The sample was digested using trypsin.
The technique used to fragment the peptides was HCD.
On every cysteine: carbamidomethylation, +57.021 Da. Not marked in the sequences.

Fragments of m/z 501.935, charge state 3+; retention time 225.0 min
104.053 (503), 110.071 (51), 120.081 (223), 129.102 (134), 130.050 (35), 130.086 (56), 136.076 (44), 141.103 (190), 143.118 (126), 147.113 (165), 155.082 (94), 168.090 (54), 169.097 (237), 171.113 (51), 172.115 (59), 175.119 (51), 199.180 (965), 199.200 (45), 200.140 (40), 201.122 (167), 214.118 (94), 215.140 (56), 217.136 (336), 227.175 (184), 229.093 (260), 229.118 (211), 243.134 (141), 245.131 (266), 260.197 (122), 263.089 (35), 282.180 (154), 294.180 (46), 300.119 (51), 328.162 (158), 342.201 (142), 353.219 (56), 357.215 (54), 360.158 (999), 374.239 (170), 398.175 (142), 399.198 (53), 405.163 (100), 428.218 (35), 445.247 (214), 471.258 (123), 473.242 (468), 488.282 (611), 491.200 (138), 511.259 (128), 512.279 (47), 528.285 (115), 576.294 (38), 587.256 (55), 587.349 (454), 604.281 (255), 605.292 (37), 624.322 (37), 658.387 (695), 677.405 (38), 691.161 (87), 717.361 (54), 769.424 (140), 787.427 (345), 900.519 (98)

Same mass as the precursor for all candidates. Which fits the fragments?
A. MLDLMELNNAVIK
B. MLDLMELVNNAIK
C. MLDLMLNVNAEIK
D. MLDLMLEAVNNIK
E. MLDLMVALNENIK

Final answer: D, MLDLMLEAVNNIK.

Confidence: 99%
Annotation: 104.053 = imm. M, 129.102 = y1-H2O, 130.086 = y1-NH3, 143.118 = internal AV-CO, 147.113 = y1, 171.113 = internal AV, 201.122 = internal LD-CO, 214.118 = internal VN, 215.140 = internal LE-CO, 217.136 = a2, 229.093 = internal NN, 229.118 = internal LD, 243.134 = internal LE, 245.131 = b2, 260.197 = y2, 294.180 = y5^2, 328.162 = internal VNN, 342.201 = internal LDL, 357.215 = y3-NH3, 360.158 = b3, 374.239 = y3, 399.198 = internal AVNN, 445.247 = a4, 471.258 = y4-NH3, 473.242 = b4, 488.282 = y4, 587.349 = y5, 604.281 = b5, 658.387 = y6, 717.361 = b6, 769.424 = y7-H2O, 787.427 = y7, 900.519 = y8